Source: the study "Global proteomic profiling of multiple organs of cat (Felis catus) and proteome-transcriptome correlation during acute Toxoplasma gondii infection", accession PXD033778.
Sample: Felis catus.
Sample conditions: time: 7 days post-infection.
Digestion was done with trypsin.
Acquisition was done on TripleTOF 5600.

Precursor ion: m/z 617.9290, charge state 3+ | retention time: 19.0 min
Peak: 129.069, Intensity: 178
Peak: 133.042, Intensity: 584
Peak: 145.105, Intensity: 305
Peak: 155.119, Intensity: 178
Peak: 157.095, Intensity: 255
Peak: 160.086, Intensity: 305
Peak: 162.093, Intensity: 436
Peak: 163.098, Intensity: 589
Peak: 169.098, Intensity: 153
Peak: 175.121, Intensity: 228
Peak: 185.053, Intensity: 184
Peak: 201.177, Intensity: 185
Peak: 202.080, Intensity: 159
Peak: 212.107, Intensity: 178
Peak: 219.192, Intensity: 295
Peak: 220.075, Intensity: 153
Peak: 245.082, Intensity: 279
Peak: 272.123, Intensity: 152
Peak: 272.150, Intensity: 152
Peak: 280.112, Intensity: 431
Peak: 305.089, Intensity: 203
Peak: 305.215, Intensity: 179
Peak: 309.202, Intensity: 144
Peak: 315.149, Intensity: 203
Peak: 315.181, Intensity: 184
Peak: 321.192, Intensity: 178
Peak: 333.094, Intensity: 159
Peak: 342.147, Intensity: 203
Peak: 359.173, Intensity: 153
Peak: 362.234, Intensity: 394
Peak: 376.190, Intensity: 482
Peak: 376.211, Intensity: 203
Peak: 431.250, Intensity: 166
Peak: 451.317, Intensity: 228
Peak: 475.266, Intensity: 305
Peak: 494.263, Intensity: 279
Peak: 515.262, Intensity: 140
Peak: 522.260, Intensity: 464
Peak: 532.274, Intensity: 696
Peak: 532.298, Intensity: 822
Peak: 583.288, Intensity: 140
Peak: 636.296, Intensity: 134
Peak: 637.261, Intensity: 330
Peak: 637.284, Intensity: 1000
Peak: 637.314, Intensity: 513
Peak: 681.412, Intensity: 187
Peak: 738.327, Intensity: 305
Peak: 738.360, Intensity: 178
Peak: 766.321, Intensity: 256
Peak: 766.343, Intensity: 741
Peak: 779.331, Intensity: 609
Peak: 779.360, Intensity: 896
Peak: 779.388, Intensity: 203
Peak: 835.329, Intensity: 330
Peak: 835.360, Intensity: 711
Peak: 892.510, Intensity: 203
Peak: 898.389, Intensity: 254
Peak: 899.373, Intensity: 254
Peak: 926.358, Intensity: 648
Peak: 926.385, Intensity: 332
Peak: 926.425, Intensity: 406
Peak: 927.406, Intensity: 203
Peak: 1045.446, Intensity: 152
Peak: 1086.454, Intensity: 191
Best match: [+304.2054]-GC[+57.0215]DEC[+57.0215]FC[+57.0215]SGVSNR - near certain, 99%
Formula: C65[13C]7H114N23[15N]O27S3
Theoretical neutral mass: 1850.7653 Da
Share of listed intensity explained: 35%
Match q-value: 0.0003
Stretches of unproven order: C7-S8, S11-N12
Peak annotations: y1 175.121 | whole tag 305.215 | y3-NH3 359.173 | b1 362.234 | y3 376.190 | y4 475.266 | a2 494.263 | y5-NH3 515.262 | b2 522.260 | y5 532.274 | b3 637.284 | b4 766.343 | y7 779.360 | b5 926.358 | y8 926.425 | y9 1086.454